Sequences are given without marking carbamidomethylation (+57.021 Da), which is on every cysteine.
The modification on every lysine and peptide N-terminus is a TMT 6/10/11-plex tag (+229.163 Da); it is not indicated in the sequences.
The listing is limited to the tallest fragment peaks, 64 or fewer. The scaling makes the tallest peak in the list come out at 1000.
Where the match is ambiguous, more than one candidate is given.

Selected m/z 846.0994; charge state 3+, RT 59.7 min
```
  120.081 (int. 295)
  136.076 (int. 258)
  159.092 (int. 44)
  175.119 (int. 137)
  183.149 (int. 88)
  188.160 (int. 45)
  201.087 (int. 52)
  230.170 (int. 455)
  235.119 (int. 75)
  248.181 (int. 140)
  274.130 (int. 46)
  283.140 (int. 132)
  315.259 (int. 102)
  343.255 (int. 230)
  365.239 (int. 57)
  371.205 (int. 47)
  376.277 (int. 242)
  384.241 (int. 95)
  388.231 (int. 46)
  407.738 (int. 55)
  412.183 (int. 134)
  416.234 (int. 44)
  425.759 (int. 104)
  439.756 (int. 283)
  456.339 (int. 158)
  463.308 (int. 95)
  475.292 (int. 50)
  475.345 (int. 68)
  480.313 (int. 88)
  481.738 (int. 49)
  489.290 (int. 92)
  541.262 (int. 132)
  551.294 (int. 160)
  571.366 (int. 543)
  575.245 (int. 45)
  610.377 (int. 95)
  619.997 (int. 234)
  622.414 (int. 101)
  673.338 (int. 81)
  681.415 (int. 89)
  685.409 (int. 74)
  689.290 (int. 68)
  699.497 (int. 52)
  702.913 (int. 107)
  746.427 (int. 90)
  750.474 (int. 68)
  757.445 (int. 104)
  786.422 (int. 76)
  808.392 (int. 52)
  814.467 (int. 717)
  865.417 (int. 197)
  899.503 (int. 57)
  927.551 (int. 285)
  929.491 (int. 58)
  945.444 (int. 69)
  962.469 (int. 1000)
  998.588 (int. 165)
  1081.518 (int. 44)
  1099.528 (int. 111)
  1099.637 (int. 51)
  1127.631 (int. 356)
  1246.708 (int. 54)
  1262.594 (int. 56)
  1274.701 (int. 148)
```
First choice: LIDWGLAEFYHPGQEYNVR
Est. probability: 99%
Mods: only the fixed ones
Monoisotopic mass: 2535.2749 Da
Precursor error: +0.6 ppm
Explained intensity: 70%
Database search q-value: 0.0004
Measured neutral mass: 2535.276 Da
Stretches of unproven order: Q14-E15, N17-V18
Assigned peaks:
```
  120.081 (int. 295) Imm-F
  136.076 (int. 258) Imm-Y
  159.092 (int. 44) Imm-W
  175.119 (int. 137) y1
  183.149 (int. 88) none
  188.160 (int. 45) none
  201.087 (int. 52) int(AE)
  230.170 (int. 455) cleaved tag
  235.119 (int. 75) int(HP)
  248.181 (int. 140) none
  274.130 (int. 46) none
  283.140 (int. 132) int(PGQ)
  315.259 (int. 102) a1
  343.255 (int. 230) b1
  365.239 (int. 57) none
  371.205 (int. 47) y3-NH3
  376.277 (int. 242) none
  384.241 (int. 95) none
  388.231 (int. 46) y3
  407.738 (int. 55) none
  412.183 (int. 134) int(PGQE)
  416.234 (int. 44) none
  425.759 (int. 104) none
  439.756 (int. 283) none
  456.339 (int. 158) b2
  463.308 (int. 95) none
  475.292 (int. 50) none
  475.345 (int. 68) none
  480.313 (int. 88) none
  481.738 (int. 49) y8 2+
  489.290 (int. 92) none
  541.262 (int. 132) y9-H2O 2+
  551.294 (int. 160) y4
  571.366 (int. 543) b3
  575.245 (int. 45) int(PGQEY)
  610.377 (int. 95) none
  619.997 (int. 234) none
  622.414 (int. 101) none
  673.338 (int. 81) none
  681.415 (int. 89) none
  685.409 (int. 74) none
  689.290 (int. 68) int(PGQEYN)
  699.497 (int. 52) none
  702.913 (int. 107) none
  746.427 (int. 90) none
  750.474 (int. 68) none
  757.445 (int. 104) b4
  786.422 (int. 76) none
  808.392 (int. 52) y6
  814.467 (int. 717) b5
  865.417 (int. 197) y7
  899.503 (int. 57) none
  927.551 (int. 285) b6
  929.491 (int. 58) none
  945.444 (int. 69) y8-NH3
  962.469 (int. 1000) y8
  998.588 (int. 165) b7
  1081.518 (int. 44) y9-H2O
  1099.528 (int. 111) y9
  1099.637 (int. 51) a8
  1127.631 (int. 356) b8
  1246.708 (int. 54) a9
  1262.594 (int. 56) y10
  1274.701 (int. 148) b9
```

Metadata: The sample was sourced from Rattus norvegicus. Recorded for this sample: material: whole brain. The protease used was trypsin. Note that the data were acquired on Orbitrap Fusion with HCD fragmentation.